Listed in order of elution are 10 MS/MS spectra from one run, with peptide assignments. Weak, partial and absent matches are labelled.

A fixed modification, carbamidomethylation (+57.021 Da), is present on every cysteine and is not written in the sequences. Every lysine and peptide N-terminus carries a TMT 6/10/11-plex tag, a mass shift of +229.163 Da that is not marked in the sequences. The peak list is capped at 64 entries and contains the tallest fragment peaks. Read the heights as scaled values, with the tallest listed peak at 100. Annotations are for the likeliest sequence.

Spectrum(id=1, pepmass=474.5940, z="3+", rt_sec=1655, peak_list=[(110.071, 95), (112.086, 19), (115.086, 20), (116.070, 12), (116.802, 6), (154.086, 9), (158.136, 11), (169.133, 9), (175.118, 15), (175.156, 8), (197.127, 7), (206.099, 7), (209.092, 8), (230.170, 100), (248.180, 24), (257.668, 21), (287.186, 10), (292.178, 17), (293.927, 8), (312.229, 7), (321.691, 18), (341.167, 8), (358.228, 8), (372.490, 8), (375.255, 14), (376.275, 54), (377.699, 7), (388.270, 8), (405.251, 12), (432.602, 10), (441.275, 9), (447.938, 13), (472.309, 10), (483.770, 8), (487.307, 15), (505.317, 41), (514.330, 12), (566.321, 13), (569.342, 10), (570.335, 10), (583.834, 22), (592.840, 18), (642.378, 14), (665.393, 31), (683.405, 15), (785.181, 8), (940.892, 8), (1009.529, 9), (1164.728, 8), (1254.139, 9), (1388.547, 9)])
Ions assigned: immonium H 110.071 | immonium R-17 112.086 | tag ion 230.170 | b2^2+ 257.668 | b3-98^2+ 292.178 | y3^2+ 321.691 | b3^2+ 341.167 | b1 358.228 | y1 376.275 | y2-18 487.307 | y2 505.317 | b2 514.330 | y3 642.378
Hits:
* QRS(+79.97)VHEK | 99%
Error: +0.6 ppm
Order not shown by the fragments: none

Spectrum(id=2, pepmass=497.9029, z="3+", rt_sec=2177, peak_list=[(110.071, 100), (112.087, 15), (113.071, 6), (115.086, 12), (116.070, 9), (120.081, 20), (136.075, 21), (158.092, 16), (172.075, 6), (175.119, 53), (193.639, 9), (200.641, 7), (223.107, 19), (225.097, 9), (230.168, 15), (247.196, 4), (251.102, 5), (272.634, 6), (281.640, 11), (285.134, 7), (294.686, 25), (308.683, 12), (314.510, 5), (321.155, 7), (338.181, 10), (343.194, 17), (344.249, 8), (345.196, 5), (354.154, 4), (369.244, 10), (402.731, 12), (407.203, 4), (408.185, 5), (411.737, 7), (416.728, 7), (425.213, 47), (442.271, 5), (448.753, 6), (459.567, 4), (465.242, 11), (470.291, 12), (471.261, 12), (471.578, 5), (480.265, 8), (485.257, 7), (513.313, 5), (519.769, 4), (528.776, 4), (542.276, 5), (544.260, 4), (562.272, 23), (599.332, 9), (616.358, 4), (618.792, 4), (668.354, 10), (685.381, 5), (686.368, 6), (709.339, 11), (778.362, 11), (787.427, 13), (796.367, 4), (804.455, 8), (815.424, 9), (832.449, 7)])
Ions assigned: immonium H 110.071 | immonium R-17 112.087 | immonium F 120.081 | immonium Y 136.075 | y1-17 158.092 | y1 175.119 | b1^2+ 193.639 | internal SY-28 223.107 | internal HS 225.097 | tag ion 230.168 | internal SY 251.102 | y4-18^2+ 272.634 | y4^2+ 281.640 | internal FH 285.134 | b3^2+ 308.683 | y2-17 321.155 | y2 338.181 | b4-98^2+ 343.194 | y3-18 407.203 | y3-17 408.185 | b5-98^2+ 416.728 | y3 425.213 | p-98^3+ 465.242 | b2-17 470.291 | b6-98^2+ 485.257 | b7-98^2+ 528.776 | y4-18 544.260 | y4 562.272 | b3-17 599.332 | b3 616.358 | b4-98 685.381 | y5 709.339 | y6-98 778.362 | b5-98 832.449
Hits:
* RTES(+79.97)FHSYR | 99%
Error: -0.1 ppm
Order not shown by the fragments: T2-E3

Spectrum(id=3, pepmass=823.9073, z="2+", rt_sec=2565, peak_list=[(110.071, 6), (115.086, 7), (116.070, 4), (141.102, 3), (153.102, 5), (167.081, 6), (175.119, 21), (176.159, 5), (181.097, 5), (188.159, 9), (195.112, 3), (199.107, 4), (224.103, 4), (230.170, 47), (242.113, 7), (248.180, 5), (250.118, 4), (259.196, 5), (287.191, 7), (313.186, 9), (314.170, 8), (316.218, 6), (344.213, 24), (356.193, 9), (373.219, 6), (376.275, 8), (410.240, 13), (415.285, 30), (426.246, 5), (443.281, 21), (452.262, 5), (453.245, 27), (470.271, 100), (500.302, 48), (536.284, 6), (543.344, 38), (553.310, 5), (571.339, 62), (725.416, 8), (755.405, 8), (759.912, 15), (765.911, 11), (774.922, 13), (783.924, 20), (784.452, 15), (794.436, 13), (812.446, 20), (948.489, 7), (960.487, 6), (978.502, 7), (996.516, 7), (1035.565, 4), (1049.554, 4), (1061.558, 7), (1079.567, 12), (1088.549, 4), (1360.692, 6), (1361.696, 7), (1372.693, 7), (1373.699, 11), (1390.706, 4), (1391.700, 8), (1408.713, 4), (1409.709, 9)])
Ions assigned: y1 175.119 | internal PT-18 181.097 | internal PP 195.112 | internal PT 199.107 | internal PGS-18 224.103 | tag ion 230.170 | internal PGS 242.113 | a1 259.196 | b1 287.191 | a2 316.218 | b2 344.213 | y3-17 356.193 | y3 373.219 | a3 415.285 | b3 443.281 | y4-18 452.262 | y4-17 453.245 | y4 470.271 | b4 500.302 | a5 543.344 | y5-98 553.310 | b5 571.339 | b7 725.416 | p-98^2+ 774.922 | a8 784.452 | b8-18 794.436 | b8 812.446 | b11-98 1079.567
Hits:
* GGVGAPGSPST(+79.97)PPTR | 90%
Error: -1.7 ppm
Order not shown by the fragments: P6-G7, P9-T11, P13-T14

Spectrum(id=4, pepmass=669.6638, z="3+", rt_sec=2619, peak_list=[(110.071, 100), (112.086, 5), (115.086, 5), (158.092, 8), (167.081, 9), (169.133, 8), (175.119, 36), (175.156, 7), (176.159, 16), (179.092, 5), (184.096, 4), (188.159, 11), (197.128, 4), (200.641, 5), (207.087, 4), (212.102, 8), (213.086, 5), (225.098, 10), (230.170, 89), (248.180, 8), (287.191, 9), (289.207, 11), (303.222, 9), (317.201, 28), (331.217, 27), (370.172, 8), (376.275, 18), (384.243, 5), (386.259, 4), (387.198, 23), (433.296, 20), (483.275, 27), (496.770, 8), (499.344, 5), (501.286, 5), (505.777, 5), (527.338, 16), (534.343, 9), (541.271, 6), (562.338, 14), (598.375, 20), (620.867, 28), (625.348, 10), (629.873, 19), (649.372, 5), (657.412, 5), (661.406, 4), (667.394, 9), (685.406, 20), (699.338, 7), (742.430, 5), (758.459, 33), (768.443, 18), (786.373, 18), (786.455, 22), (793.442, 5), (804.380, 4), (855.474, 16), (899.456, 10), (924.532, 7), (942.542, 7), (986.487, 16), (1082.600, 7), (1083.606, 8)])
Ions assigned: immonium H 110.071 | immonium R-17 112.086 | y1-17 158.092 | internal PV-28 169.133 | y1 175.119 | internal PV 197.128 | internal HS-18 207.087 | internal PD 213.086 | internal HS 225.098 | tag ion 230.170 | a1 303.222 | b1 331.217 | y3-17 370.172 | y3 387.198 | b8-18^2+ 496.770 | a3 499.344 | b8^2+ 505.777 | b3 527.338 | y5-98 541.271 | b4 598.375 | a5 657.412 | b5-18 667.394 | b5 685.406 | y7-98 699.338 | a6 758.459 | b6-18 768.443 | y8-98 786.373 | b6 786.455 | y9-98 899.456 | y10-98 986.487
Hits:
* TPVASTHSISSAAT(+79.97)PDR | 90%
* TPVASTHSISS(+79.97)AATPDR | 5%
Same sequence; the site is what is uncertain.
Error: +1.1 ppm
Order not shown by the fragments: P2-V3, H7-S8, I9-T14, P15-D16

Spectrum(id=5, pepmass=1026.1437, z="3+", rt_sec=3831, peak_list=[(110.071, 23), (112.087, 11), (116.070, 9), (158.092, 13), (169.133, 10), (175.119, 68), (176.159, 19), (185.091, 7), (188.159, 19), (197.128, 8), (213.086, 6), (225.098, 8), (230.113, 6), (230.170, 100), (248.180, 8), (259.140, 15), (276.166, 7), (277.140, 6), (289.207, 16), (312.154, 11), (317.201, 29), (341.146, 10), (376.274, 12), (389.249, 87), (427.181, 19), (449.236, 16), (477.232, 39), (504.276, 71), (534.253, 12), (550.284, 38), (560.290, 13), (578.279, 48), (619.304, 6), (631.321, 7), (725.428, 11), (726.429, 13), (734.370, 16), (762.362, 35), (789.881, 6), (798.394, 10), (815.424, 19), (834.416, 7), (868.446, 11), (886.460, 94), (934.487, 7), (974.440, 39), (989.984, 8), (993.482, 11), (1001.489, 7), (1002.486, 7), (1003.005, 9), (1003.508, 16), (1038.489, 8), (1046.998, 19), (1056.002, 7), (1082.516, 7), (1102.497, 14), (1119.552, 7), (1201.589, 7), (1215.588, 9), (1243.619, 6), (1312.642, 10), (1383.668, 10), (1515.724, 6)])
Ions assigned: immonium H 110.071 | immonium R-17 112.087 | y1-17 158.092 | internal PV-28 169.133 | y1 175.119 | internal PS 185.091 | internal PV 197.128 | internal PD 213.086 | internal SH 225.098 | tag ion 230.170 | y2-17 259.140 | y2 276.166 | a1 289.207 | internal PVD 312.154 | b1 317.201 | internal PDQ 341.146 | y3 389.249 | internal PVDD 427.181 | a2 449.236 | b2 477.232 | y4 504.276 | a3 550.284 | b3 578.279 | y5 619.304 | a5 734.370 | b5 762.362 | b12-17^2+ 789.881 | b12^2+ 798.394 | y7 815.424 | y8-18 868.446 | y8 886.460 | b7 974.440 | p-98^3+ 993.482 | y9 1001.489 | y9 M+1 1002.486 | y18-98^2+ 1003.005 | y18-98^2+ M+1 1003.508 | b17-98^2+ 1046.998 | b18-98^2+ 1082.516 | b8 1102.497 | b9 1215.588 | y11 1243.619 | y12-98 1312.642 | y13-98 1383.668
Hits:
* SCTPSPDQISHRAS(+79.97)LEDAPVDDLTR | 95%
* SCTPSPDQIS(+79.97)HRASLEDAPVDDLTR | 5%
Same sequence; the site is what is uncertain.
Error: -2.6 ppm
Order not shown by the fragments: P4-S5, P6-D7, S10-R12, A13-S14, L15-E16, P19-V20

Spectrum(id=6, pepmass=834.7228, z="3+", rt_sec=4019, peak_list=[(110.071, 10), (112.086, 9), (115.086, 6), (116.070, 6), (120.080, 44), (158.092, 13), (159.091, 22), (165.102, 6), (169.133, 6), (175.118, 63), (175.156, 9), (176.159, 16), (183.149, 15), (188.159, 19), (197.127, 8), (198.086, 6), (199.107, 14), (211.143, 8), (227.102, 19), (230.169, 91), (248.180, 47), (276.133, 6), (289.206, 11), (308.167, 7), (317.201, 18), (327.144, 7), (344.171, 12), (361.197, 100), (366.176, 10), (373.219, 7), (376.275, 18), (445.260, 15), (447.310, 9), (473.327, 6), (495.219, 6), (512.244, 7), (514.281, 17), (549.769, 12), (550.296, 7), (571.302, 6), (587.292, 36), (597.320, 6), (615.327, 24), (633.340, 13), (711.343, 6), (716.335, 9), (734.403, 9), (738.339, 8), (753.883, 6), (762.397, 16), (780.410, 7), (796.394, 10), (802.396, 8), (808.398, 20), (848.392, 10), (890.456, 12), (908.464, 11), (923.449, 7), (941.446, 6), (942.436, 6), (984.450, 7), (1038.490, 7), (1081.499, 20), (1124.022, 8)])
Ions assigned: immonium R-17 112.086 | immonium F 120.080 | y1-17 158.092 | immonium W 159.091 | y1 175.118 | internal EP-28 199.107 | internal EP 227.102 | tag ion 230.169 | internal FQ 276.133 | a1 289.206 | b1 317.201 | y2-17 344.171 | y2 361.197 | b2 445.260 | internal EPER 512.244 | b3-18 514.281 | y8^2+ 549.769 | y4 587.292 | b4-18 615.327 | b4 633.340 | y5 716.335 | internal PEREPE 738.339 | b5-18 762.397 | b5 780.410 | b6-18 890.456 | b6 908.464 | y7-17 984.450 | y8-17 1081.499
Hits:
* SQSTFQLS(+79.97)SEPEREPEWR | 60%
* SQSTFQLSS(+79.97)EPEREPEWR | 35%
Same sequence; the site is what is uncertain.

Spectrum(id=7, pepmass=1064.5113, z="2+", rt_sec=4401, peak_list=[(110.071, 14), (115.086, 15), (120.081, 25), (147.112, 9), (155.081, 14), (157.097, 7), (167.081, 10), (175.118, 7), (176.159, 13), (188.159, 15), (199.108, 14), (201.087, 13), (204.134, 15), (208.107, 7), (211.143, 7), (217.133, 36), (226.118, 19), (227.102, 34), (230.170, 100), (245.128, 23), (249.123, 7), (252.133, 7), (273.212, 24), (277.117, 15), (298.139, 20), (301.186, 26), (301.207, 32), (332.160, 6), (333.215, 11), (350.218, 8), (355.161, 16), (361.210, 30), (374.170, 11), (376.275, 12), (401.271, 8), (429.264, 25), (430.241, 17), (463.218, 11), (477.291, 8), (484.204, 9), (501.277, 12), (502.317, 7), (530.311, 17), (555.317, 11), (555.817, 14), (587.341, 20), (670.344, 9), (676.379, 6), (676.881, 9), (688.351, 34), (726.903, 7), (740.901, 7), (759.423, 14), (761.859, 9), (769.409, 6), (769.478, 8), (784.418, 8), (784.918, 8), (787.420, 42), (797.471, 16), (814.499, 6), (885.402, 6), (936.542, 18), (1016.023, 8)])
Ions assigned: immonium F 120.081 | y2-18 201.087 | tag ion 230.170 | a1 273.212 | b1 301.207 | internal SPF 332.160 | internal PFE 374.170 | a2 401.271 | b2 429.264 | y4 463.218 | a3 502.317 | b3 530.311 | b9-98^2+ 555.317 | b9-98^2+ M+1 555.817 | b4 587.341 | b11-98^2+ 676.379 | b11-98^2+ M+1 676.881 | b12-98^2+ 740.901 | a6 769.478 | b13-98^2+ 784.418 | b13-98^2+ M+1 784.918 | b6 797.471 | b7-17 936.542
Hits:
* AQTGPLRSS(+79.97)LEESPFEA | 60%
* AQTGPLRS(+79.97)SLEESPFEA | 35%
Same sequence; the site is what is uncertain.

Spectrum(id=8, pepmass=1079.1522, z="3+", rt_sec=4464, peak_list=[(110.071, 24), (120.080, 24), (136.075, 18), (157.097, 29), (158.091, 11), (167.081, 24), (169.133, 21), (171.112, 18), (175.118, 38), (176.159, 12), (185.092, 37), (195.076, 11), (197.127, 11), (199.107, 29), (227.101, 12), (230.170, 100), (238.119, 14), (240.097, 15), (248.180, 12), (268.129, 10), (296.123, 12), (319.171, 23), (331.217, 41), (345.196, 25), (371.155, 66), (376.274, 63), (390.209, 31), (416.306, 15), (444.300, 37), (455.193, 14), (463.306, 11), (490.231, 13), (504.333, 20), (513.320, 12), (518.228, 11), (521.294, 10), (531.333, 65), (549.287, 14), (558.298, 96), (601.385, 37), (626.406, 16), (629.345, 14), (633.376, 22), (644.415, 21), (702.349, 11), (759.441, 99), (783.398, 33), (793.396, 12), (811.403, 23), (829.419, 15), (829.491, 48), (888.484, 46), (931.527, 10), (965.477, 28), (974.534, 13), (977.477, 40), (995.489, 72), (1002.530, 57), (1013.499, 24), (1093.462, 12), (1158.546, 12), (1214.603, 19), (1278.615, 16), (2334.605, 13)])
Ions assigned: immonium F 120.080 | immonium Y 136.075 | internal PS-28 157.097 | y1-17 158.091 | internal PS-18 167.081 | internal PT-28 171.112 | y1 175.118 | internal PS 185.092 | internal PT 199.107 | internal EP 227.101 | tag ion 230.170 | y3 319.171 | b1 331.217 | internal PTGD 371.155 | y4 390.209 | a2 416.306 | b2 444.300 | y9^2+ 455.193 | b3-18 513.320 | b3 531.333 | y6 558.298 | b4-18 626.406 | b4 644.415 | b5 759.441 | y9-98 811.403 | b6 888.484 | a7 974.534 | y11-98 995.489 | b7 1002.530 | y11 1093.462 | y12-98 1158.546 | b9-64 1214.603 | b9 1278.615
Hits:
* TISIDENM(+15.99)EPSPTGDFYPSPSS(+79.97)PAAGSR | 60%
* TISIDENM(+15.99)EPSPTGDFYPS(+79.97)PSSPAAGSR | 25%
* TISIDENM(+15.99)EPSPTGDFYPSPS(+79.97)SPAAGSR | 15%
Same sequence; the site is what is uncertain.

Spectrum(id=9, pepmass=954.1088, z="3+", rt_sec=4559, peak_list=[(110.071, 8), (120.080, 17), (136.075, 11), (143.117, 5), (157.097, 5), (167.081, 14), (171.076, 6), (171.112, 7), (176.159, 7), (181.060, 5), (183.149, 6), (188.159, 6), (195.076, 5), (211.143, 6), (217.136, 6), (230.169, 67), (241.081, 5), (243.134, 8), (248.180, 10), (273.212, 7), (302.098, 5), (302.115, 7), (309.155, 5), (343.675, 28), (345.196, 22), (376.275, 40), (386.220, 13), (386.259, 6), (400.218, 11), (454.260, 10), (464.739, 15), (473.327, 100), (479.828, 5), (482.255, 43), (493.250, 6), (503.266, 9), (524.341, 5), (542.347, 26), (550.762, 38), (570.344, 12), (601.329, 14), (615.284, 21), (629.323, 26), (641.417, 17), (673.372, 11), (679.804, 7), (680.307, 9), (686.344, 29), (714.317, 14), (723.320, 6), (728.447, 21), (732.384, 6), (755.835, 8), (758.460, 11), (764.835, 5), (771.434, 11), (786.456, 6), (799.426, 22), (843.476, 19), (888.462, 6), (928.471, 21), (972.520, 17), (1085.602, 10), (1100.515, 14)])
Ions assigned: immonium H 110.071 | immonium F 120.080 | internal GL-28 143.117 | internal GL 171.112 | tag ion 230.169 | internal LE 243.134 | internal EGD 302.098 | b4^2+ 343.675 | b1 345.196 | y1 376.275 | b5^2+ 400.218 | a2 454.260 | b6^2+ 464.739 | y2 473.327 | b2 482.255 | b7^2+ 493.250 | y3-98 542.347 | b8^2+ 550.762 | a3 601.329 | b9^2+ 615.284 | b3 629.323 | y4-98 641.417 | b10^2+ 679.804 | b10^2+ M+1 680.307 | b4 686.344 | b11-18^2+ 714.317 | b11^2+ 723.320 | y5-98 728.447 | b12-18^2+ 764.835 | a5 771.434 | b5 799.426 | y6-98 843.476 | b6 928.471 | y7-98 972.520 | y8-98 1085.602 | b8 1100.515
Hits:
* DHFGLEGDEESTMLEDSVS(+79.97)PK | 99%
Error: +4.1 ppm
Order not shown by the fragments: T12-S19

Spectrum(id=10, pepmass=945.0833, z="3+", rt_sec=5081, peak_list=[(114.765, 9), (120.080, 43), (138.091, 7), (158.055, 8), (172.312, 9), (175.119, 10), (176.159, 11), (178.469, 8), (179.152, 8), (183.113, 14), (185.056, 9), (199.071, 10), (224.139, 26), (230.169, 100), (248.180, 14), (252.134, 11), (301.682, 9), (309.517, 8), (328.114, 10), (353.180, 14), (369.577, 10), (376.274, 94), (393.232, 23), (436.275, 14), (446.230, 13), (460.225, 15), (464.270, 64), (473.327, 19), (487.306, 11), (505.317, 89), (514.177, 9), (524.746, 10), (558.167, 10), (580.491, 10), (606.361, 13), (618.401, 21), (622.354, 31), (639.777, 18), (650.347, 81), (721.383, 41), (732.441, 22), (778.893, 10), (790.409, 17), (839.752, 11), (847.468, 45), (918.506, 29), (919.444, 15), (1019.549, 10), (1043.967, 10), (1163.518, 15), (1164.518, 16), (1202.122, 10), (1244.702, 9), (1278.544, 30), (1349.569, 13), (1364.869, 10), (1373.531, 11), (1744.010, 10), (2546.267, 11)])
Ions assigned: tag ion 230.169 | y1 376.274 | b1 393.232 | a2 436.275 | b2 464.270 | y2-18 487.306 | y2 505.317 | y3 618.401 | a3 622.354 | b3 650.347 | b4 721.383 | y4 732.441 | b5-98 790.409 | y5 847.468 | y6 918.506 | b6-98 919.444 | y7 1019.549 | b8-98 1163.518 | b8-98 M+1 1164.518 | b9-98 1278.544 | b10-98 1349.569
Hits:
* YAWAS(+79.97)EEDDASS(+79.97)LTADNLEK | 60%
* YAWAS(+79.97)EEDDAS(+79.97)SLTADNLEK | 35%
Same sequence; the site is what is uncertain.

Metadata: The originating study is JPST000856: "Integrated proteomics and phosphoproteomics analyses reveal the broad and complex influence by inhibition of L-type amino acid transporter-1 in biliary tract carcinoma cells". organism=Homo sapiens. Recorded for this sample: strain: KKU-100; material: biliary tract cancer cells; extract: IMAC phosphopeptide enrichment. Proteolytic enzyme: trypsin. What were the spectra measured on? Q Exactive.